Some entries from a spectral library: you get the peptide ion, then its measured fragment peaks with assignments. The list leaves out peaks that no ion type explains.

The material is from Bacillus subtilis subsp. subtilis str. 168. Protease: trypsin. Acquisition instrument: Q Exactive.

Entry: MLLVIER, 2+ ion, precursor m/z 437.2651
104.053 242 immonium M
112.087 16 immonium R-NH3
157.108 10 y1-H2O
158.092 25 y1-NH3
175.119 276 y1
185.165 99 int LV-CO
199.181 54 int LL-CO
213.160 73 int LV
215.139 17 int IE-CO
217.137 999 a2
227.176 37 int LL
243.134 32 int IE
245.132 289 b2
287.135 56 y2-NH3
304.162 44 y2
326.242 20 int LLV
358.216 45 b3
400.218 58 y3-NH3
417.247 267 y3
516.314 369 y4
612.375 11 y5-NH3
629.399 723 y5
742.485 184 y6
Posterior probability: 0.99

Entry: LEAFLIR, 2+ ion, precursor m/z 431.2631
120.081 72 immonium F
175.119 373 y1
215.139 859 a2
243.134 354 b2
288.203 80 y2
548.354 191 y4
619.393 999 y5
748.435 286 y6
Posterior probability: 0.99

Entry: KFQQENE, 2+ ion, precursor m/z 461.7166
101.072 52 immonium Q
101.107 39 a1
102.055 999 immonium E
120.081 295 immonium F
130.050 438 y1-H2O
148.060 695 y1
244.093 99 y2-H2O
245.077 409 y2-NH3
258.161 136 b2-H2O
262.103 189 y2
276.171 476 b2
373.134 56 y3-H2O
386.168 89 int QQE
386.219 266 b3-H2O
387.204 136 b3-NH3
404.230 482 b3
515.262 214 b4-NH3
532.288 94 b4
644.306 114 b5-NH3
661.327 204 b5
758.351 84 b6-NH3
775.370 89 b6
Posterior probability: 0.99